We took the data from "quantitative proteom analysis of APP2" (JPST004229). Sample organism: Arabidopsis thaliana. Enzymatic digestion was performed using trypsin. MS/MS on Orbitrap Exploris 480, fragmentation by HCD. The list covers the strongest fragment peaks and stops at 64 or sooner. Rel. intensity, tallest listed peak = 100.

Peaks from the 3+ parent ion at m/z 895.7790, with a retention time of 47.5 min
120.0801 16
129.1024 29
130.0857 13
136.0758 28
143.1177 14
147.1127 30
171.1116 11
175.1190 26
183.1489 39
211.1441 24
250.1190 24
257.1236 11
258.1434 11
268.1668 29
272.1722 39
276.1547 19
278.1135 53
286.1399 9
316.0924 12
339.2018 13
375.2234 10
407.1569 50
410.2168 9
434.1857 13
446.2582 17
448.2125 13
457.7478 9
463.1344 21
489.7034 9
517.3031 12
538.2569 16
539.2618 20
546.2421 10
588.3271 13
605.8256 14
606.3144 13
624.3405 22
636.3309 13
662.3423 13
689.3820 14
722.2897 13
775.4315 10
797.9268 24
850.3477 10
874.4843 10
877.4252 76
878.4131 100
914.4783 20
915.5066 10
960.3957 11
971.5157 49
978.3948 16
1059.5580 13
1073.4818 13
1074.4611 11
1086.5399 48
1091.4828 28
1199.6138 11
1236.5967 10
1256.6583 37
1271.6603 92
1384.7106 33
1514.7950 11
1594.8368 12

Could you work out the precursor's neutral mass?
Neutral mass: 2684.315 Da; formula: (m/z − 1.00728) × 3.

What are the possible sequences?
EGM(ox)M(ox)LQQQLPLGAGLDGPQTAAAVEK 99%

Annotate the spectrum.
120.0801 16 ?
129.1024 29 y1-H2O
130.0857 13 y1-NH3
136.0758 28 ?
143.1177 14 ?
147.1127 30 y1
171.1116 11 ?
175.1190 26 ?
183.1489 39 ?
211.1441 24 ?
250.1190 24 ?
257.1236 11 ?
258.1434 11 y2-H2O
268.1668 29 int. PLG
272.1722 39 ?
276.1547 19 y2
278.1135 53 ?
286.1399 9 int. GLD
316.0924 12 b3-H2O
339.2018 13 int. QLP
375.2234 10 y3
407.1569 50 ?
410.2168 9 ?
434.1857 13 ?
446.2582 17 y4
448.2125 13 ?
457.7478 9 y9²⁺
463.1344 21 b4-H2O
489.7034 9 ?
517.3031 12 y5
538.2569 16 ?
539.2618 20 ?
546.2421 10 ?
588.3271 13 y6
605.8256 14 ?
606.3144 13 ?
624.3405 22 ?
636.3309 13 ?
662.3423 13 ?
689.3820 14 y7
722.2897 13 b6
775.4315 10 ?
797.9268 24 y17²⁺
850.3477 10 b7
874.4843 10 ?
877.4252 76 ?
878.4131 100 ?
914.4783 20 y9
915.5066 10 ?
960.3957 11 b8-H2O
971.5157 49 y10
978.3948 16 b8
1059.5580 13 ?
1073.4818 13 b9-H2O
1074.4611 11 b9-NH3
1086.5399 48 y11
1091.4828 28 b9
1199.6138 11 y12
1236.5967 10 ?
1256.6583 37 y13
1271.6603 92 ?
1384.7106 33 y15
1514.7950 11 ?
1594.8368 12 y17

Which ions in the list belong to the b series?
b6, b7, b8 and b9.

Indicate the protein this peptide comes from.
Importin subunit alpha-4 (IMPA4, O80480), residues 51 to 76 (not unique: other genes encoding it, 2).

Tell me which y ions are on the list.
y1, y2, y3, y4, y5, y6, y7, y9, y10, y11, y12, y13, y15 and y17.